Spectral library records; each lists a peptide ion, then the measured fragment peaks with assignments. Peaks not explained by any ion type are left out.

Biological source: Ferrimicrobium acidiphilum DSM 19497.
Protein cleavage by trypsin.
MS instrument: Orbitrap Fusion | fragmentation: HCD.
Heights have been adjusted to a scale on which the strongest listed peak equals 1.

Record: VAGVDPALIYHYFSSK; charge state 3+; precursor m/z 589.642
143.118=0.411 "a2";147.113=0.030 "y1";157.097=0.055 "internal-GV";169.097=0.067 "internal-PA";171.113=0.336 "b2"
185.092=0.022 "internal-DP-CO";213.087=0.033 "internal-DP";215.103=0.025 "internal-VD";228.135=0.205 "b3";234.145=0.043 "y2"
272.125=0.079 "internal-GVD";282.182=0.100 "internal-PAL";284.125=0.118 "internal-DPA";299.209=0.087 "a4";321.178=0.086 "y3"
327.203=0.033 "b4";343.162=0.102 "internal-AGVD";395.266=0.047 "internal-PALI";397.209=0.105 "internal-DPAL";442.232=0.028 "b5"
468.247=0.076 "y4";579.304=0.061 "y9²⁺";614.826=0.050 "y10²⁺";615.325=0.051 "y10²⁺+i";631.310=0.128 "y5"
654.345=0.029 "y11-H2O²⁺";663.351=1.000 "y11²⁺";695.391=0.029 "internal-PALIYH";711.856=0.023 "y12-H2O²⁺";712.357=0.025 "y12-H2O²⁺+i"
720.864=0.412 "y12²⁺";721.365=0.534 "y12²⁺+i";723.404=0.021 "b8";768.369=0.208 "y6";770.392=0.073 "y13²⁺"
789.903=0.026 "y14-H2O²⁺";798.909=0.548 "y14²⁺";799.411=0.652 "y14²⁺+i";834.428=0.332 "y15²⁺";834.929=0.469 "y15²⁺+i"
913.427=0.021 "y7-H2O";931.433=0.542 "y7";1044.517=0.444 "y8";1157.600=0.209 "y9";1228.635=0.112 "y10"
1325.689=0.289 "y11";1440.714=0.070 "y12";1441.716=0.072 "y12+i"
P(correct): 0.99

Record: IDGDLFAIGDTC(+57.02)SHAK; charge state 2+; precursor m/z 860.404
201.123=0.025 "a2";218.150=0.026 "y2";229.119=0.067 "b2";233.164=0.031 "internal-LF-CO";261.160=0.037 "internal-LF"
286.140=0.075 "b3";288.083=0.109 "internal-DGD";332.196=0.064 "internal-LFA";355.209=0.047 "y3";373.172=0.081 "a4"
376.187=0.024 "internal-DLF";383.157=0.043 "b4-H2O";401.168=0.346 "b4";433.207=0.029 "internal-GDLF";442.242=0.058 "y4"
445.279=0.028 "internal-LFAI";486.256=0.112 "a5";514.252=0.081 "b5";602.273=0.064 "y5";633.326=0.044 "a6"
643.311=0.027 "b6-H2O";661.323=0.070 "b6";703.322=0.185 "y6";714.351=0.050 "b7-H2O";732.360=0.189 "b7"
746.351=0.038 "y14²⁺";818.350=0.100 "y7";845.443=0.040 "b8";851.395=0.028 "precursor-H2O²⁺";857.362=0.065 "y8-H2O"
875.371=1.000 "y8";970.438=0.032 "y9-H2O";971.432=0.035 "y9-NH3";988.455=0.616 "y9";1041.480=0.027 "y10-H2O"
1059.492=0.733 "y10";1188.560=0.026 "y11-H2O";1206.560=0.552 "y11";1319.643=0.091 "y12";1491.695=0.031 "y14"
1492.704=0.041 "y14+i"
P(correct): 0.99

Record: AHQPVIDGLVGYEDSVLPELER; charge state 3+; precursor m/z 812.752
175.118=0.045 "y1";193.096=0.042 "internal-GY-CO";209.104=0.035 "b2";221.092=0.040 "internal-GY";286.139=0.030 "internal-IDG"
293.111=0.027 "internal-YE";322.174=0.097 "y5²⁺";337.162=0.081 "b3";350.134=0.036 "internal-GYE";417.245=0.033 "y3"
465.162=0.032 "internal-GYED";466.253=0.083 "b9²⁺";533.283=0.052 "b5";544.298=0.058 "b11²⁺";546.290=0.034 "y4"
643.341=1.000 "y5";646.367=0.079 "b6";690.352=0.029 "b13²⁺";747.862=0.033 "b14²⁺";756.424=0.645 "y6"
761.389=0.052 "b7";782.377=0.103 "b15-H2O²⁺";782.875=0.108 "b15-H2O²⁺+i";791.381=0.074 "b15²⁺";791.882=0.085 "b15²⁺+i"
818.415=0.208 "b8";831.910=0.055 "b16-H2O²⁺";840.909=0.024 "b16²⁺";855.493=0.195 "y7";903.503=0.045 "a9"
931.498=0.357 "b9";942.524=0.200 "y8";1030.567=0.355 "b10";1057.552=0.374 "y9";1087.585=0.245 "b11"
1168.583=0.035 "y10-H2O";1186.594=0.258 "y10";1250.654=0.087 "b12";1349.655=0.076 "y11";1379.688=0.031 "b13"
1388.670=0.037 "y12-H2O";1406.674=0.298 "y12";1505.749=0.031 "y13";1563.745=0.036 "b15-H2O";1564.760=0.048 "b15-H2O+i"
1680.830=0.027 "b16"
P(correct): 0.99

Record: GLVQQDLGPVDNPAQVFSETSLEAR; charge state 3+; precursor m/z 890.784
175.119=0.031 "y1";228.135=0.075 "internal-VQ";246.157=0.101 "y2";270.182=0.065 "b3";297.156=0.146 "internal-PAQ"
372.152=0.031 "internal-QQD";375.200=0.095 "y3";396.224=0.031 "internal-PAQV";398.240=0.048 "b4";488.284=0.062 "y4"
526.305=0.077 "b5";575.317=0.111 "y5";623.316=0.029 "b6-H2O";624.307=0.035 "b6-NH3";625.309=0.054 "y11-NH3²⁺"
641.329=0.072 "b6";676.365=0.168 "y6";717.867=0.110 "y13²⁺";736.401=0.040 "b7-H2O";754.413=0.215 "b7"
793.425=0.031 "b8-H2O";805.409=0.186 "y7";811.433=0.137 "b8";874.432=0.034 "y8-H2O";892.441=0.617 "y8"
930.466=0.096 "y17²⁺";950.458=0.034 "y18-NH3²⁺";958.975=0.108 "y18²⁺";959.477=0.151 "y18²⁺+i";1021.503=0.051 "y9-H2O"
1039.510=1.000 "y9";1122.587=0.060 "b11";1138.577=0.478 "y10";1218.619=0.063 "b12-H2O";1219.612=0.073 "b12-H2O+i"
1236.625=0.236 "b12";1248.618=0.032 "y11-H2O";1249.618=0.075 "y11-NH3";1266.635=0.372 "y11";1337.672=0.054 "y12"
1404.725=0.091 "b14";1434.727=0.117 "y13";1532.767=0.046 "b15";1663.803=0.034 "y15"
P(correct): 0.99